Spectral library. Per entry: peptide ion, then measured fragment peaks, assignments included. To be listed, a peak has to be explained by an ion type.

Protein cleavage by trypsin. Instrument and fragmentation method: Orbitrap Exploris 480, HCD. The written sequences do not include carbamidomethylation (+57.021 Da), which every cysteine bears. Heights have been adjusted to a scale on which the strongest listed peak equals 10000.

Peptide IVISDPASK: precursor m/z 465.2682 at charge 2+
129.102[2467] y1-H2O
130.086[1060] y1-NH3
147.113[1599] y1
185.165[10000] a2
213.160[4058] b2
234.145[1472] y2
256.129[592] int PAS
384.225[671] y4-H2O
402.234[8887] y4
517.259[661] y5
604.293[3145] y6
717.378[7852] y7
816.448[2220] y8
Confidence: 0.99

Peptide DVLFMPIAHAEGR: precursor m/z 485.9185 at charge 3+
120.081[4309] imm F
175.119[2616] y1
183.149[2826] int PI-CO
187.108[10000] a2
211.144[1345] int PI
215.102[3372] b2
232.140[819] y2
233.165[2794] int LF-CO
261.160[2253] int LF
282.181[844] int PIA
320.661[1075] y6 2+
328.188[711] b3
377.204[685] y7 2+
425.730[5476] y8 2+
432.219[1111] y4
491.251[1403] y9 2+
569.278[1926] y5
640.316[3520] y6
662.348[1409] y12-NH3 2+
753.401[1487] y7
850.453[5923] y8
981.495[691] y9
Confidence: 0.99

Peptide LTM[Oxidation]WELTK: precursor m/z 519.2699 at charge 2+
129.102[7085] y1-H2O
130.086[4342] y1-NH3
147.113[10000] y1
159.092[2397] imm W
187.144[6989] a2
197.130[2023] b2-H2O
215.139[5591] b2
248.161[3850] y2
361.246[1788] y3
463.165[1830] int M[Oxidation]WE
490.285[2139] y4
676.361[4418] y5
823.402[3905] y6
860.453[2856] y7-CH4SO
924.458[2646] y7
Confidence: 0.99

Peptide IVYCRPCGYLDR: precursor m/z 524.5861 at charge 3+
133.043[141] imm C(cam)
136.076[1968] imm Y
158.092[300] y1-NH3
175.119[3208] y1
185.165[5000] a2
213.159[1187] b2
273.118[339] y2-NH3
324.102[264] int YC
403.232[146] y3
440.704[169] y7 2+
480.201[513] int YCR
510.239[120] y8-NH3 2+
518.753[373] y8 2+
598.768[1573] y9 2+
623.313[257] y5
671.789[309] y10-NH3 2+
680.300[10000] y10 2+
721.320[131] y11-NH3 2+
729.834[3911] y11 2+
783.349[171] y6
880.397[2072] y7
1019.476[292] y8-NH3
1179.504[214] y9-NH3
Confidence: 0.99

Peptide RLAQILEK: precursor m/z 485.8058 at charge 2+
129.102[5576] y1-H2O
130.086[4562] y1-NH3
147.113[6761] y1
199.180[222] int IL-CO
215.138[403] int LE-CO
227.175[189] int IL
235.148[1181] b4 2+
243.133[449] int LE
258.145[5279] y2-H2O
270.193[293] b2
276.155[3284] y2
291.690[517] b5 2+
313.185[224] int LAQ
341.229[632] b3
348.232[251] b6 2+
389.241[1308] y3
441.294[438] a4
452.259[608] b4-NH3
469.288[7302] b4
476.799[844] precursor-H2O 2+
477.295[1166] precursor-NH3 2+
502.320[289] y4
554.377[4837] a5
565.346[863] b5-NH3
582.372[10000] b5
667.462[4341] a6
678.430[482] b6-NH3
695.456[7315] b6
796.504[3501] a7
807.472[435] b7-NH3
814.507[416] y7
824.498[6628] b7
Confidence: 0.99